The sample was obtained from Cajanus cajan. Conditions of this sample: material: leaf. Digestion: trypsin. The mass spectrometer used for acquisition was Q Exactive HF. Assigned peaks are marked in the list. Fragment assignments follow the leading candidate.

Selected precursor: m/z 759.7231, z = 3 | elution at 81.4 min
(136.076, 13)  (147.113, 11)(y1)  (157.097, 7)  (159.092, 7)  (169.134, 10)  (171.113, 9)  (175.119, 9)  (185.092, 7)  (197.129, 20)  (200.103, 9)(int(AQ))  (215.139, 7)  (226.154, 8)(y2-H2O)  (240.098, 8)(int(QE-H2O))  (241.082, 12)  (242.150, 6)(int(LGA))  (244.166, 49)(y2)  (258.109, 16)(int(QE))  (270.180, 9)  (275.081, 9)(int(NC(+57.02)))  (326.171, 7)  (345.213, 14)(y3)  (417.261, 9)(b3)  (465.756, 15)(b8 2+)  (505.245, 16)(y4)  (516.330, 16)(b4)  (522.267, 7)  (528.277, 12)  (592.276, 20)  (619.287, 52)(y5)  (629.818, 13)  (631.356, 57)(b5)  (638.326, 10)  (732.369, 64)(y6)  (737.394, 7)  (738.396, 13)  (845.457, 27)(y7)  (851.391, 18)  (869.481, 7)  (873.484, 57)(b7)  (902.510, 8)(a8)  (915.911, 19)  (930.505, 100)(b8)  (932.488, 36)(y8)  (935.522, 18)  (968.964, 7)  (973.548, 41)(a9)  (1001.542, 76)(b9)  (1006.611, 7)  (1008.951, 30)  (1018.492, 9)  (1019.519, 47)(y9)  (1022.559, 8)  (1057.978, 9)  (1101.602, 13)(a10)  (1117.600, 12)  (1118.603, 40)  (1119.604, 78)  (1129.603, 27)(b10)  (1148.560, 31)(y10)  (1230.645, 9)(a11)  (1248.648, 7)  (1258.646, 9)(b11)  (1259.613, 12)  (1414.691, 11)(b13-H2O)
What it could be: {"RIFVDELGAQESSLLNC(+57.02)TPK": "99%"}
Modified residues: carbamidomethylation on C17 | Formula: C98H161N27O33S | Precursor mass error: +0.2 ppm | Share of listed intensity explained: 64% | Protein match: phosphoglucomutase (alpha-D-glucose-1,6-bisphosphate-dependent) (KK1_016050, A0A151T3C9) | Taxon: Cajanus cajan | Precursor neutral mass: 2276.147 Da | Residues whose order the peaks leave open: R1-F3, E6-L7
Probably co-isolated: LGVEPSPVVAAFSSR (2+, m/z 758.41): 171.113 -> b2, 175.119 -> y1, 270.180 -> b3, 638.326 -> y6, 737.394 -> y7, 1117.600 -> y11